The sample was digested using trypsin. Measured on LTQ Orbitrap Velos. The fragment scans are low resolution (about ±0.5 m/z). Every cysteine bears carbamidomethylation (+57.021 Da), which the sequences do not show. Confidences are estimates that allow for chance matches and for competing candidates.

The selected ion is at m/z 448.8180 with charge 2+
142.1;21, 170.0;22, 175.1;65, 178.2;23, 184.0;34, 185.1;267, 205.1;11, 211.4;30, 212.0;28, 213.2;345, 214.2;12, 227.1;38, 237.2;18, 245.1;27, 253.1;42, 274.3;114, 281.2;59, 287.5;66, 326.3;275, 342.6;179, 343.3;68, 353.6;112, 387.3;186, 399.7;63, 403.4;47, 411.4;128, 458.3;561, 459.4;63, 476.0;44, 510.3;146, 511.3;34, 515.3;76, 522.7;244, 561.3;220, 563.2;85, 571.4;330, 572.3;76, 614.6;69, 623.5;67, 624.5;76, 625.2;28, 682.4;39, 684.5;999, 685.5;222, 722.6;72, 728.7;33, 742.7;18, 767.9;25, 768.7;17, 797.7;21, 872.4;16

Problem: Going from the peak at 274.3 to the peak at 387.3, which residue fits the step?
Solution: Observed difference: 113.0. Matching residue: leucine or isoleucine (L/I). Residue mass: 113.1.

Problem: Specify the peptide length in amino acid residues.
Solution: Number of residues: 8.

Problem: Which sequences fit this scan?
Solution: VILLALVR, secure

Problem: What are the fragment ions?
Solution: {"175.1": "y1", "185.1": "a2", "213.2": "b2", "274.3": "y2", "326.3": "b3", "342.6": "y6++", "387.3": "y3", "411.4": "a4", "458.3": "y4", "459.4": "y4 isotope", "510.3": "b5", "511.3": "b5 isotope", "571.4": "y5", "572.3": "y5 isotope", "623.5": "b6", "684.5": "y6", "685.5": "y6 isotope", "722.6": "b7"}

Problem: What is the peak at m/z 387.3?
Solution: m/z 387.3 is due to y3, that is, the last 3 residues (LVR), charge 1+.

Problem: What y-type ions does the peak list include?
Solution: y1, y2, y3, y4, y5 and y6.

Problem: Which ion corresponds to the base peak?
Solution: The ion at m/z 684.5 is y6, corresponding to the last 6 residues (LLALVR), charge 1+.

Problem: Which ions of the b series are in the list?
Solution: b2, b3, b5, b6 and b7.